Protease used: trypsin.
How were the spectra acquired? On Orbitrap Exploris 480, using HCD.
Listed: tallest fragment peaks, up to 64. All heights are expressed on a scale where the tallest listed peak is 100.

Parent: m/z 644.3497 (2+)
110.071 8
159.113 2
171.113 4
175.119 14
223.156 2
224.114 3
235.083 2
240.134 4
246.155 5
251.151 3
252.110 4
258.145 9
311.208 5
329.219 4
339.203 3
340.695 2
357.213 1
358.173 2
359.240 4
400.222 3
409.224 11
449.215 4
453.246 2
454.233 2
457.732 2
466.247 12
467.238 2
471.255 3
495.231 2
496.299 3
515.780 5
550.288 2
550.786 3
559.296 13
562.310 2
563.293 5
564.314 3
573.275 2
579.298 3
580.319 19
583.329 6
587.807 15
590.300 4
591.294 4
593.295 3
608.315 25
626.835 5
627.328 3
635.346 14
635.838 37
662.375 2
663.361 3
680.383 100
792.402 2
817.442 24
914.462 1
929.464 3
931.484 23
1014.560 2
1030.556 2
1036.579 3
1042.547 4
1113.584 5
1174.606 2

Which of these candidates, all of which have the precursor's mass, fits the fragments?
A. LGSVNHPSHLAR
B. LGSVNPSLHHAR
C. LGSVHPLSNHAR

A (LGSVNHPSHLAR). b and y ions with a match: 25 for A, 18 for B and 15 for C.

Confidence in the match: secure, 99%
Fragment annotation: 110.071 is Imm-H, 171.113 is b2, 175.119 is y1, 223.156 is int(HL-28), 224.114 is int(NH-28), 240.134 is b3-18, 246.155 is y2, 251.151 is int(HL), 252.110 is int(NH), 258.145 is b3, 329.219 is a4, 339.203 is b4-18, 340.695 is y6^2, 357.213 is b4, 358.173 is int(GSVN), 359.240 is y3, 400.222 is y7-18^2, 409.224 is y7^2, 453.246 is b5-18, 454.233 is b5-17, 457.732 is y8-17^2, 466.247 is y8^2, 471.255 is b5, 496.299 is y4, 515.780 is y9^2, 550.288 is y10-18^2, 550.786 is y10-17^2, 559.296 is y10^2, 579.298 is y11-17^2, 580.319 is a6, 583.329 is y5, 587.807 is y11^2, 590.300 is b6-18, 591.294 is b6-17, 608.315 is b6, 635.346 is prec-18^2, 635.838 is prec-17^2, 662.375 is y6-18, 663.361 is y6-17, 680.383 is y6, 792.402 is b8, 817.442 is y7, 914.462 is y8-17, 929.464 is b9, 931.484 is y8, 1030.556 is y9, 1042.547 is b10, 1113.584 is b11, 1174.606 is y11